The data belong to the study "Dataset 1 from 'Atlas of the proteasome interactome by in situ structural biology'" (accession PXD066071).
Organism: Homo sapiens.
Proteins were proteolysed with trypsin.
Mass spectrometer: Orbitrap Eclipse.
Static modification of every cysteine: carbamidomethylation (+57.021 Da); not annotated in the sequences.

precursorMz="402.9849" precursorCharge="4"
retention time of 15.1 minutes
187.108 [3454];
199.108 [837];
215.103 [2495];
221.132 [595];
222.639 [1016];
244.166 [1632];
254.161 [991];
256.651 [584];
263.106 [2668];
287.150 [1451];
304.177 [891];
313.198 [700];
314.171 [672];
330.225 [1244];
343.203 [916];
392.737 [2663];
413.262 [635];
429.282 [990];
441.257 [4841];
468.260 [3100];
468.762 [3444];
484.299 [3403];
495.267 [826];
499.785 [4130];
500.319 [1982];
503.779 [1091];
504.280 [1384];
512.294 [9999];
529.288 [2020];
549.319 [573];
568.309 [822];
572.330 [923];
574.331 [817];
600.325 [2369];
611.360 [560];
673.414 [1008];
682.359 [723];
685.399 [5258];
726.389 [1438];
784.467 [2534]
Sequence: RVGQAVDVVGQAGKPK
Est. probability: 99%
Formula: C69H121N23O21
Precursor error: -0.2 ppm
Matched intensity: 66%
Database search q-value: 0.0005
Precursor neutral mass: 1607.910 Da
Specificity: one end was not made by the enzyme
Order taken from the database: R1-G3, G10-Q11, G13-K14, P15-K16
Annotation: 187.108: int(VD-CO) | 215.103: int(VD) | 221.132: b4^2 | 244.166: y2 | 256.651: b5^2 | 313.198: b3 | 314.171: int(VDV) | 343.203: y7^2 | 392.737: y8^2 | 413.262: a4 | 429.282: y4 | 441.257: b4 | 484.299: a5 | 495.267: b5-NH3 | 499.785: y10^2 | 500.319: y5 | 512.294: b5 | 549.319: y11^2 | 611.360: b6 | 685.399: y7 | 726.389: b7 | 784.467: y8